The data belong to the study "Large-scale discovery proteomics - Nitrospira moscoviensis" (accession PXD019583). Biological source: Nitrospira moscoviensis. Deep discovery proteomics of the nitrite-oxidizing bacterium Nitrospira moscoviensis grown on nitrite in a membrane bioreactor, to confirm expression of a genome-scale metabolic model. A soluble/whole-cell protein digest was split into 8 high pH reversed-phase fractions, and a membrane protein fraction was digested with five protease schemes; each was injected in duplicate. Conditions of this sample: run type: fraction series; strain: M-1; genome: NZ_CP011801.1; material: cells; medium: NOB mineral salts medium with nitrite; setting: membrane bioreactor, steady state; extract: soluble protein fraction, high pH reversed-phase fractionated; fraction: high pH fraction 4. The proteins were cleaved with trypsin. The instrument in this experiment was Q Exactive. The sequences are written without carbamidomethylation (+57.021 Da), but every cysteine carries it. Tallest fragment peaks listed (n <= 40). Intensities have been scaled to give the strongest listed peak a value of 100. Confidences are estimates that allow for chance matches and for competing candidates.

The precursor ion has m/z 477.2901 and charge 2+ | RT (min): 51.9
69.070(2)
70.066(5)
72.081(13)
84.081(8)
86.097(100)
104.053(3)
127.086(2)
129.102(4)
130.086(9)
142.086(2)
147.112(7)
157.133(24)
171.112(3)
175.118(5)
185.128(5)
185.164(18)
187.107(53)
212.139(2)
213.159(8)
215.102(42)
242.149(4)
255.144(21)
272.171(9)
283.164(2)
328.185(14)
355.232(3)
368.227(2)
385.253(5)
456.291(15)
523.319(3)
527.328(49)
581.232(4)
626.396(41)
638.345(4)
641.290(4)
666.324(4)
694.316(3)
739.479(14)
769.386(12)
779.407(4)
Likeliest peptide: DVIVAALPR
Est. probability: 0.99
PTMs: none; Chemical formula: C43H76N12O12; Monoisotopic mass: 952.5706 Da; From protein: Uncharacterized protein (NITMOv2_2413, A0A0K2GD02); Taxon: Nitrospira moscoviensis; Neutral mass: 952.566 Da; Order not shown by the fragments: D1-V2
Annotation: 70.066: immonium P | 72.081: immonium V | 86.097: immonium L/I | 157.133: int. AL-CO | 171.112: int. VA | 175.118: y1 | 185.128: int. AL | 185.164: int. VI-CO | 187.107: a2 | 213.159: int. VI | 215.102: b2 | 242.149: int. VAA | 255.144: y2-NH3 | 272.171: y2 | 328.185: b3 | 355.232: int. IVAA | 368.227: y3-NH3 | 385.253: y3 | 456.291: y4 | 527.328: y5 | 626.396: y6 | 739.479: y7